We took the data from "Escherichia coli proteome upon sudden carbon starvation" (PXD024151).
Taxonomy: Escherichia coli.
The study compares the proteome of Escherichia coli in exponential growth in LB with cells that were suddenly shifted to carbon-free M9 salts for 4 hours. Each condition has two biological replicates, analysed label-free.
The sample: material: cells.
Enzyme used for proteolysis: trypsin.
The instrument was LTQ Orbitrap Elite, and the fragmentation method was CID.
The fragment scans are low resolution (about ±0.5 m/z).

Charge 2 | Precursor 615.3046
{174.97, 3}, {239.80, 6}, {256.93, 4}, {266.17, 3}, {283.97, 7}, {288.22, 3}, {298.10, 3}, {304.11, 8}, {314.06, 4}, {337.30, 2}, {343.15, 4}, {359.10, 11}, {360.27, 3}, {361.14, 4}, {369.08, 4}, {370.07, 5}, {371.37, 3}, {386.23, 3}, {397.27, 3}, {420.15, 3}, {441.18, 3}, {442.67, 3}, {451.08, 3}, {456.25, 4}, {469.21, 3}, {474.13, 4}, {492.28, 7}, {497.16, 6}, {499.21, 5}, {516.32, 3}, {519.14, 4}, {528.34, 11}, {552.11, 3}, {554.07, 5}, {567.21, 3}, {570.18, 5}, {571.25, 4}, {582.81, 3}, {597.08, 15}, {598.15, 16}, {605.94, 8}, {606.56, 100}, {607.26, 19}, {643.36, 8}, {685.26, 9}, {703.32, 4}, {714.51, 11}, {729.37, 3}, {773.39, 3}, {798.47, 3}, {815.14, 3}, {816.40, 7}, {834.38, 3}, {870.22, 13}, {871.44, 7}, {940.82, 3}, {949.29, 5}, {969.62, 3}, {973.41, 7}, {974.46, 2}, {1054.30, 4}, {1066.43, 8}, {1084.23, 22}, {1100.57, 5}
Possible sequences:
- QQGTTADMIHK, 99%
Mods: none | Chemical formula: C50H84N16O18S | Theoretical neutral mass: 1228.5870 Da | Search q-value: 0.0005 | Species: Escherichia coli | Order taken from the database: M8-K11
Ions assigned: 528.34 y_4, 643.36 y_5, 714.51 y_6, 973.41 y_9, 314.06 b_3, 516.32 b_5, 266.17 y_2-H2O, 798.47 y_7-NH3, 499.21 b_5-NH3, 685.26 b_7-NH3, 816.40 b_8-NH3, 1066.43 b_10-NH3, 606.56 parent-H2O^2, 607.26 parent-NH3^2, 974.46 y_9+i